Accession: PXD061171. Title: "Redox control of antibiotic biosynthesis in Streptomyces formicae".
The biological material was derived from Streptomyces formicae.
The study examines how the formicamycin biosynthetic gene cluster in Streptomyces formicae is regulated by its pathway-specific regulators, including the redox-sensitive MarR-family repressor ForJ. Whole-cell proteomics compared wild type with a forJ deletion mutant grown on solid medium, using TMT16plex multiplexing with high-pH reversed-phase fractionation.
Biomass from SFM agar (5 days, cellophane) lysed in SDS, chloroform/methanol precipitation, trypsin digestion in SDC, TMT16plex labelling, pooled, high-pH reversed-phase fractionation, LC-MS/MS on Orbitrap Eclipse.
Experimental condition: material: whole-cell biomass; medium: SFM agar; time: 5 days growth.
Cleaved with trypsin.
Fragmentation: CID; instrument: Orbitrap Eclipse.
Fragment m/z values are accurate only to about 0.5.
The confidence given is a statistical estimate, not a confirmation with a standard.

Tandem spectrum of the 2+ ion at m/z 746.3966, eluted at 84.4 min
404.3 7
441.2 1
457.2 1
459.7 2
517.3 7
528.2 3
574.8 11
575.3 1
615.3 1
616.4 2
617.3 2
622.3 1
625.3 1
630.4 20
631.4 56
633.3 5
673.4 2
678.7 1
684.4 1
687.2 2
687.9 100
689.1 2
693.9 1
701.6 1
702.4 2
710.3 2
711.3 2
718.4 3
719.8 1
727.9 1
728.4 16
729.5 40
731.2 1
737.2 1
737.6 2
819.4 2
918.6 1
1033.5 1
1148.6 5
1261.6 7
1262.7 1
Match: [TMTpro]-EGEAQVDDLLV (confidence 0.90)
Molecular formula: C58[13C]7H107N13[15N]2O24
Theoretical neutral mass: 1490.7789 Da
Precursor error: -0.2 ppm
Matched intensity: 4%
Backbone bonds with an ion: 2 of 10
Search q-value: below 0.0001
From protein: AmfC protein (KY5_3781c, A0A291QAR6)
Residues: 190-200
Taxon: Streptomyces formicae
Ion assignments:
  1261.6 b9+
  1148.6 b8+
  1262.7 b9+ isotope